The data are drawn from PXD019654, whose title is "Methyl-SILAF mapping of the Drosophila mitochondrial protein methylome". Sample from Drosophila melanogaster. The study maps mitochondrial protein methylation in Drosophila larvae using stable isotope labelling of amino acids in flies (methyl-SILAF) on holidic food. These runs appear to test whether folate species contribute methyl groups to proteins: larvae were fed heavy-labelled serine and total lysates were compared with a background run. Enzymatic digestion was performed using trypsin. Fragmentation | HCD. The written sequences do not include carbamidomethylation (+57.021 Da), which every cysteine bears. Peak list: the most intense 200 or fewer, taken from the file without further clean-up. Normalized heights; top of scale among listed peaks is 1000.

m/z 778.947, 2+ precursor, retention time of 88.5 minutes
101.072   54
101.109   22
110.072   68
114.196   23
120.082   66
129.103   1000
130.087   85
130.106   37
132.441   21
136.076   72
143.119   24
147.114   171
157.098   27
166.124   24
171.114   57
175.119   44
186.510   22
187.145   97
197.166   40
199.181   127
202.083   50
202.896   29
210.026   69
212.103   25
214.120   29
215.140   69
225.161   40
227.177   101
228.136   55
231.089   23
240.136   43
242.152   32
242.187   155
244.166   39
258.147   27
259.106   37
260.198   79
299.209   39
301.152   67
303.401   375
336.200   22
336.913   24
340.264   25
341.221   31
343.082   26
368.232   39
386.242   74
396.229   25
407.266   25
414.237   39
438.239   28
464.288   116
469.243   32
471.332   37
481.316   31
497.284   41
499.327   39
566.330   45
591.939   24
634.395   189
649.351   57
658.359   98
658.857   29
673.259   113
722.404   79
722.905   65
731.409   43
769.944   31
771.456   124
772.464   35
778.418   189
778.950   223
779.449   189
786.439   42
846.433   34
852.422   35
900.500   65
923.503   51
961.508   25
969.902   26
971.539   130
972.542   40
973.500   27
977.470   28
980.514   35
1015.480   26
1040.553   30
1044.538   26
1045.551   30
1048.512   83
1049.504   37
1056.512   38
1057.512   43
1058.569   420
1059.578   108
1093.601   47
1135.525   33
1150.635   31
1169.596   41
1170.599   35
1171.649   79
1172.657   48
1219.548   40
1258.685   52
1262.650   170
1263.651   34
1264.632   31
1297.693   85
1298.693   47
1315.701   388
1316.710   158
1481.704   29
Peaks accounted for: y1-H2O at 129.103; y10 at 1058.569; y13 at 1315.701; precursor(2+) at 778.950; precursor(2+) isotope at 779.449; y6 at 634.395; y1 at 147.114; y13 isotope at 1316.710; b2 at 242.187; y9 at 971.539; y7 at 771.456; y4 at 464.288; y10 isotope at 1059.578; y13(2+) at 658.359; y1-NH3 at 130.087; b13 at 1297.693; y2 at 260.198; y11 at 1171.649; y14(2+) at 722.404; b4 at 386.242; imm. H at 110.072; imm. F at 120.082; y8 at 900.500; y14(2+) isotope at 722.905; internal GI at 171.114; b13(2+) at 649.351; internal GIG at 228.136; y12 at 1258.685; b9 at 923.503; y11 isotope at 1172.657; b11 at 1093.601; b13 isotope at 1298.693; internal GSI-H2O at 240.136; b8 at 786.439; y9 isotope at 972.542; b2-NH3 at 225.161; b4-H2O at 368.232; b5 at 499.327; b3 at 299.209; y1-H2O isotope at 130.106; a5 at 471.332; b10 at 980.514; y7 isotope at 772.464; b5-H2O at 481.316; precursor-H2O(2+) at 769.944; b12 at 1150.635; y10-H2O at 1040.553; y13(2+) isotope at 658.857; internal GSI at 258.147; y3 at 407.266; internal GI-CO at 143.119; imm. K at 101.109
Suggested sequence: LKGSISAEHGIGFLK [very high, 99%]
PTMs: none; Chemical formula: C71H117N19O20; Theoretical neutral mass: 1555.8722 Da; Cleavages seen: 14 of 14; Precursor neutral mass: 1555.879 Da